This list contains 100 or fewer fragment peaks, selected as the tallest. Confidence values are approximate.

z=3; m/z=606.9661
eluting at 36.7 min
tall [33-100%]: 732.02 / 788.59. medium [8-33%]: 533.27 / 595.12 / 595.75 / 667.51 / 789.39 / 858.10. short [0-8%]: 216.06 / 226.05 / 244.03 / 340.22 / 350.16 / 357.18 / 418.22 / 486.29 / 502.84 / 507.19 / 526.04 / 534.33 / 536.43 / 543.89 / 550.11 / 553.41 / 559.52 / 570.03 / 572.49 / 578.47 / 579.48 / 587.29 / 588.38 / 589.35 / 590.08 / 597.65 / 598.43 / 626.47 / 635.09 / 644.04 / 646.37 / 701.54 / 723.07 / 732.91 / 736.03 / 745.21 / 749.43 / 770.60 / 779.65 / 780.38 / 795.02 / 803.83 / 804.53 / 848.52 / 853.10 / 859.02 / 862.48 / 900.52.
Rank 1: NELEDTIRDSLDSVGR (near certain)
Modified residues: none
Formula: C73H123N23O31
Mass error: +0.5 ppm
Cleavages seen: 9 of 15
Source protein: Chaperone protein DnaK (dnaK_3, A0A0T5Y5C2)
Residues: 271-286
Precursor neutral mass: 1817.876 Da
Stretches of unproven order: D5-T6, R8-S10, S13-R16
Peak annotations:
- a2, 216.06
- b2-H2O, 226.05
- b2, 244.03
- b3, 357.18
- y4, 418.22
- y9^2, 502.84
- y5, 533.27
- y5 iso1, 534.33
- y10^2, 559.52
- b10^2, 587.29
- b11^2, 644.04
- y6, 646.37
- y12^2, 667.51
- b12^2, 701.54
- y13^2, 732.02
- y14^2, 788.59
- y15^2, 853.10

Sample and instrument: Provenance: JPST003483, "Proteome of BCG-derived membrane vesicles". The sample was taken from Mycobacterium tuberculosis variant bovis BCG. Recorded for this sample: strain: BCG; material: membrane vesicles; extract: SDS-PAGE in-gel tryptic digest. Proteolytic enzyme: trypsin. Instrument: LTQ Orbitrap Velos Pro. Expect fragment mass errors of up to 0.5 m/z.